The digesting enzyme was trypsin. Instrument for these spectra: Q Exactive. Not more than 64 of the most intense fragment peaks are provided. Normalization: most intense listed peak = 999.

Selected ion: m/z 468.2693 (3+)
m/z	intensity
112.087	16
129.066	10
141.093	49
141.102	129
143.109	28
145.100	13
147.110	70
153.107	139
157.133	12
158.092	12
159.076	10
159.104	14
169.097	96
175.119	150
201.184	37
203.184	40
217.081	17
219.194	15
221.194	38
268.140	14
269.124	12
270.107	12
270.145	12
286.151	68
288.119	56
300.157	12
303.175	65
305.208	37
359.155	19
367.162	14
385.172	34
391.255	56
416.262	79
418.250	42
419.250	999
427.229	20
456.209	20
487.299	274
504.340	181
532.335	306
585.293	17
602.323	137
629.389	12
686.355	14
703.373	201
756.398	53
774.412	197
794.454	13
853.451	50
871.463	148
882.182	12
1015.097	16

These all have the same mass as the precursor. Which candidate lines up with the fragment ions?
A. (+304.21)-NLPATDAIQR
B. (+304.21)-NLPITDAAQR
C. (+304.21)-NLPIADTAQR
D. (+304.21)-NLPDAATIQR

Selected: A, (+304.21)-NLPATDAIQR. How many b and y ions does each candidate match? 11 for A, 7 for B, 7 for C and 8 for D.

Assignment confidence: firm, 99%
Assignments:
| m/z | ion |
|---|---|
| 175.119 | y1 |
| 303.175 | y2 |
| 416.262 | y3 |
| 487.299 | y4 |
| 602.323 | y5 |
| 703.373 | y6 |
| 774.412 | y7 |
| 871.463 | y8 |
| 419.250 | b1 |
| 532.335 | b2 |
| 629.389 | b3 |
| 158.092 | y1-NH3 |
| 286.151 | y2-NH3 |
| 585.293 | y5-NH3 |
| 686.355 | y6-NH3 |
| 756.398 | y7-H2O |
| 853.451 | y8-H2O |
| 427.229 | y8-H2O 2+ |
| 391.255 | a1 |
| 504.340 | a2 |
| 141.102 | int(PA-CO) |
| 169.097 | int(PA) |
| 217.081 | int(TD) |
| 270.107 | int(ATD-H2O) |
| 270.145 | int(PAT) |
| 288.119 | int(ATD) |
| 300.157 | int(DAI) |
| 359.155 | int(ATDA) |
| 385.172 | int(PATD) |
| 456.209 | int(PATDA) |
| 112.087 | immonium R-NH3 |